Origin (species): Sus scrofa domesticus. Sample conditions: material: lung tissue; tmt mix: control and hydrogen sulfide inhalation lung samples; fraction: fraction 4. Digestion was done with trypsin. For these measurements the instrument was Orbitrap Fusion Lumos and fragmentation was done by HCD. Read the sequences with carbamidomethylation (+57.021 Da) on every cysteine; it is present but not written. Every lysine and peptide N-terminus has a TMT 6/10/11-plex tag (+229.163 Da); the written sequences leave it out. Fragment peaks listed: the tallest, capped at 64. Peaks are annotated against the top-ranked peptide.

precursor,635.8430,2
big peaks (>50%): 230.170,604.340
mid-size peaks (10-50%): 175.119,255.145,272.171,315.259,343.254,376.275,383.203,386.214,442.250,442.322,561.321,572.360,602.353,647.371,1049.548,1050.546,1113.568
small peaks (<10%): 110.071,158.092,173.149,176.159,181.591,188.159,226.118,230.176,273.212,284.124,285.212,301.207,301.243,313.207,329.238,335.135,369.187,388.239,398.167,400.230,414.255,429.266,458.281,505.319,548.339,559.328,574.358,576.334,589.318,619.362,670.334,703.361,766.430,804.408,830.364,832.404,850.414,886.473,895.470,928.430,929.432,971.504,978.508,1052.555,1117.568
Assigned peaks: y1 +R 175.119, y2 +P 272.171, y3 +N 386.214, y8 928.430, b1 +L 343.254, b2 +V 442.322, b3 +C 602.353, y1-NH3 158.092, y2-NH3 255.145, y3-NH3 369.187, a1 315.259, a3 574.358, internal-PAD 284.124, internal-PADN 398.167, intact tag 230.170
Peptide call: LVCPADNPR
Chance of being right: 99%
Precursor mass error: +0.9 ppm; Matched intensity: 38%; Order taken from the database: P4-D6